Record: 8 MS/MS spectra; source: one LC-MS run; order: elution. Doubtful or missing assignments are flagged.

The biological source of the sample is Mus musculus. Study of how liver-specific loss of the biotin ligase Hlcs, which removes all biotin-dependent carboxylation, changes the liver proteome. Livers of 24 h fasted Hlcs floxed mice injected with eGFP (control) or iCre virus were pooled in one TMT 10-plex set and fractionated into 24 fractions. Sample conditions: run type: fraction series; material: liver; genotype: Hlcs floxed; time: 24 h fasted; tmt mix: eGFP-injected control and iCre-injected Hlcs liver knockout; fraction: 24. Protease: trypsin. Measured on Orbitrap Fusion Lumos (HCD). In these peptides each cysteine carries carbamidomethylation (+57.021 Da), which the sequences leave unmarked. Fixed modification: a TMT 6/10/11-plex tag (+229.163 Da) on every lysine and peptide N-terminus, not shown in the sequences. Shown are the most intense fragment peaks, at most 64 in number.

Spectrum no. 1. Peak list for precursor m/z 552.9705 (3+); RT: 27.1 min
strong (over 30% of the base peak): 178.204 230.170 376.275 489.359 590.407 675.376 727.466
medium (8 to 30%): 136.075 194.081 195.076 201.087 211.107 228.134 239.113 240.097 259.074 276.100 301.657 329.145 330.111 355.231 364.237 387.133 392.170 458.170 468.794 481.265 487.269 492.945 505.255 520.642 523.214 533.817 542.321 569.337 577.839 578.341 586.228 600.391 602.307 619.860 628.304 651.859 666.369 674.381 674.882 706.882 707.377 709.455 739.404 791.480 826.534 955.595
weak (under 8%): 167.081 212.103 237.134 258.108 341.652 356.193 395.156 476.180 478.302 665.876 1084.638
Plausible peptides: unknown
Neutral mass: 1655.890 Da

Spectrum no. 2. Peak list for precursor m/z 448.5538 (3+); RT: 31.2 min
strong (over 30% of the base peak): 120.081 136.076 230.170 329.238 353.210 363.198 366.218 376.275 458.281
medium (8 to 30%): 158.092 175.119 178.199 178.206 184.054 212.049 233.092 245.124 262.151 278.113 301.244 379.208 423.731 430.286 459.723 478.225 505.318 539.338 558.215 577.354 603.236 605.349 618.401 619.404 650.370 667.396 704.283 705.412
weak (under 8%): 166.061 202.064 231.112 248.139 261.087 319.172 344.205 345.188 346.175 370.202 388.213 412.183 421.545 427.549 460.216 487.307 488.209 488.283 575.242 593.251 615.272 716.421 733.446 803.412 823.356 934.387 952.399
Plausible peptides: unidentified
Neutral mass: 1342.640 Da

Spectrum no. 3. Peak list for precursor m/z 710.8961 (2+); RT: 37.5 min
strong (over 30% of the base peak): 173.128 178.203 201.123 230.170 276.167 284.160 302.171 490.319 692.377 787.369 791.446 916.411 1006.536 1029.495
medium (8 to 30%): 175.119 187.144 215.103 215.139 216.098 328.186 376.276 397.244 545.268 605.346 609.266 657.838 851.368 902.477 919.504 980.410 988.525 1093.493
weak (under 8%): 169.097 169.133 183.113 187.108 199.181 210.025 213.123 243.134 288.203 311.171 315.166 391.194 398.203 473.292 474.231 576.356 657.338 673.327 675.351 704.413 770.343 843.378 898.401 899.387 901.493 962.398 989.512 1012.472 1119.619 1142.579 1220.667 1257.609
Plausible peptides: no peptide assigned
Neutral mass: 1419.778 Da

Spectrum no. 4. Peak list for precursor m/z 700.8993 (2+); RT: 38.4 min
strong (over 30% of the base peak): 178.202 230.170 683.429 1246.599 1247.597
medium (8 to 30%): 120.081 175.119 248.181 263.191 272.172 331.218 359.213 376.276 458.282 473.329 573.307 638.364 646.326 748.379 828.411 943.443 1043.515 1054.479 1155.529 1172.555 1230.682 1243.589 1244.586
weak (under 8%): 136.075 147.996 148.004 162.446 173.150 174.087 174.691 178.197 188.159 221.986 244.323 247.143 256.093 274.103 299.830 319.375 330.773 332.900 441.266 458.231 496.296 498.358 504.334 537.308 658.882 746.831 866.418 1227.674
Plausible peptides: unknown
Neutral mass: 1399.784 Da

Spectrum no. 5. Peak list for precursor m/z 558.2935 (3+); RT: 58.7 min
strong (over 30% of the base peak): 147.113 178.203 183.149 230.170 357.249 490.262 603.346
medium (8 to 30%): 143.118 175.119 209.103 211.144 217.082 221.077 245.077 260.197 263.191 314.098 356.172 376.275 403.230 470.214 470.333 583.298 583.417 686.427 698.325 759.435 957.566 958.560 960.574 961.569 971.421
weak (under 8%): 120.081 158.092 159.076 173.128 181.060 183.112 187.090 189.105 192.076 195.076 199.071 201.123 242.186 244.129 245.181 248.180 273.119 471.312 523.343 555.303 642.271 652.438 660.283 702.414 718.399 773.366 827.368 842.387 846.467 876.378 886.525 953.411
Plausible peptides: not identified
Neutral mass: 1671.859 Da

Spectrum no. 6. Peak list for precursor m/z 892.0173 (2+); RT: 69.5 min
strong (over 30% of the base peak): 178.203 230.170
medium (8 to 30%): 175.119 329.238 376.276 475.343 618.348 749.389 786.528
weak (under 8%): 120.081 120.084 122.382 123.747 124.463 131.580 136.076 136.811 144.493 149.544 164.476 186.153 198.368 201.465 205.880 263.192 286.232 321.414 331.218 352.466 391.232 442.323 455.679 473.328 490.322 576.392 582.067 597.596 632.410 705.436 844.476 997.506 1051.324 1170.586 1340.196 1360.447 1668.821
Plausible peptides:
1. TMGVMFTPLTVK - very likely, 95%
Calculated mass: 1782.0189 Da; Neutral mass: 1782.020 Da; Residues whose order the peaks leave open: M2-V4, F6-T7, P8-L9
Ion assignments: Imm-F = 120.081; whole tag = 230.170; b1 = 331.218; y1 = 376.276; y2 = 475.343; y3 = 576.392; b4 = 618.348; b5 = 749.389; y5 = 786.528; b7 = 997.506

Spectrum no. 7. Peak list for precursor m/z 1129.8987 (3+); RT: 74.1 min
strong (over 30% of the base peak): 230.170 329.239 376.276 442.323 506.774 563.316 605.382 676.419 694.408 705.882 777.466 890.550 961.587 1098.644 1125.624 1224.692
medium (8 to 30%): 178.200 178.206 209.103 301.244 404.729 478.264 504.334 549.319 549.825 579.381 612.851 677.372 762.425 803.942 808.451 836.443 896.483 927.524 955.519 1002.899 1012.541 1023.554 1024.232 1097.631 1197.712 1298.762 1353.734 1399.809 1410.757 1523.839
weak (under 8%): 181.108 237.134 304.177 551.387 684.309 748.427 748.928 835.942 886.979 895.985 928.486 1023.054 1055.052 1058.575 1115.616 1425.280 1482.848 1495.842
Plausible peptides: unidentified
Neutral mass: 3386.674 Da

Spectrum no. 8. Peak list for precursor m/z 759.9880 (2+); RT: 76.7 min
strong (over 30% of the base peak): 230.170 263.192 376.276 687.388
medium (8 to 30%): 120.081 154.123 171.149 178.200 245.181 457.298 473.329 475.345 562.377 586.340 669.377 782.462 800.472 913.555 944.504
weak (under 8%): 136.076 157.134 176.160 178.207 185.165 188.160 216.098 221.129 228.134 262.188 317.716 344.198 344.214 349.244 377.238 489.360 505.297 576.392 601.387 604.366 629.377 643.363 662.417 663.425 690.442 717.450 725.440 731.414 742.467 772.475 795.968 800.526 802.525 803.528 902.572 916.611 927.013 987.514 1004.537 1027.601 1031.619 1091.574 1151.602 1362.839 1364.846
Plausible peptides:
1. FQVLLAELK - likely, 70%
Neutral mass: 1517.961 Da
Ion assignments: Imm-F = 120.081; whole tag = 230.170; a1 = 349.244; y1 = 376.276; b1 = 377.238; y2 = 489.360; b2 = 505.297; b3 = 604.366; b4 = 717.450; y5 = 802.525